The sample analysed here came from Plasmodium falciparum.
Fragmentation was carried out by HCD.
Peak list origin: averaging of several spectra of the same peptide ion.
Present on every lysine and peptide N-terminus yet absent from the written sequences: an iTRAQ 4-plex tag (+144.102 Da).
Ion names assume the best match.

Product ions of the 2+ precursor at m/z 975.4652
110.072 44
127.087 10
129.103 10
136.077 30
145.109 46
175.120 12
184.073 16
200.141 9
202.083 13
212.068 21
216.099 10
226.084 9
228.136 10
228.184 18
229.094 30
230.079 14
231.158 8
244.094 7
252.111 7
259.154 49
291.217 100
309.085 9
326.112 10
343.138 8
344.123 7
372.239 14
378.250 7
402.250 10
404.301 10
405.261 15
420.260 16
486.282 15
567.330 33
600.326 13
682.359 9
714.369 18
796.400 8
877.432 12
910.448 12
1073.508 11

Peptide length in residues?
Its length is 13 residues.

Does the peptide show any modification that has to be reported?
The answer is no.

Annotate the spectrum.
291.217 (y1); 420.260 (y2); 567.330 (y3); 682.359 (y4); 796.400 (y5); 910.448 (y6); 1073.508 (y7); 259.154 (b1); 372.239 (b2); 486.282 (b3); 600.326 (b4); 714.369 (b5); 877.432 (b6); 402.250 (y2-18); 231.158 (a1); 200.141 (int IN-28); 202.083 (int ND-28); 228.136 (int IN); 229.094 (int NN); 230.079 (int ND); 343.138 (int NNN); 344.123 (int NND); 136.077 (imm Y); 145.109 (whole tag)

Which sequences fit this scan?
NINNNYYNNDFEK [almost certain]

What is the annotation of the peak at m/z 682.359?
m/z 682.359 is y4: the last 4 residues (DFEK), charge 1+.